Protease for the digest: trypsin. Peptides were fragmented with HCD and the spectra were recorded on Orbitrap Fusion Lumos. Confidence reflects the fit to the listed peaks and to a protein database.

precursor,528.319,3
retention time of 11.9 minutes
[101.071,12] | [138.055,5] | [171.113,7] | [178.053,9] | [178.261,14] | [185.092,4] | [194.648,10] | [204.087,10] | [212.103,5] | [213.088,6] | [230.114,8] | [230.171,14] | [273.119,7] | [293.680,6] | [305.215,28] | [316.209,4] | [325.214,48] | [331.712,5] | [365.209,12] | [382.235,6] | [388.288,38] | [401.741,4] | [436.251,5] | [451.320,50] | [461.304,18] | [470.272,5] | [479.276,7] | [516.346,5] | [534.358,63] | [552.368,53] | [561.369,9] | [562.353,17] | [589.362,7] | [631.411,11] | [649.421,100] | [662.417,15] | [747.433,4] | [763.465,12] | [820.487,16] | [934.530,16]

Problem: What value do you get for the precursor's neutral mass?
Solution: 1581.935 Da, where the mass equals 3 times (m/z − 1.00728).

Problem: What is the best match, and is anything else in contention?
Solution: TK[+304.2071]QTGNPTK[+304.2071] (confidence 99%)

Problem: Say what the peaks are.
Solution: 649.421: y3 | 534.358: b2 | 552.368: y2 | 451.320: y1 | 325.214: y3^2 | 305.215: cleaved tag | 820.487: b5 | 934.530: b6 | 662.417: b3 | 763.465: b4 | 101.071: immonium Q | 631.411: y3-18 | 561.369: K[+304.2071]Q internal | 230.114: QT internal | 273.119: TGN internal | 382.235: b4^2 | 212.103: NP internal | 331.712: b3^2 | 516.346: b2-18 | 401.741: b5-18^2 | 316.209: y3-18^2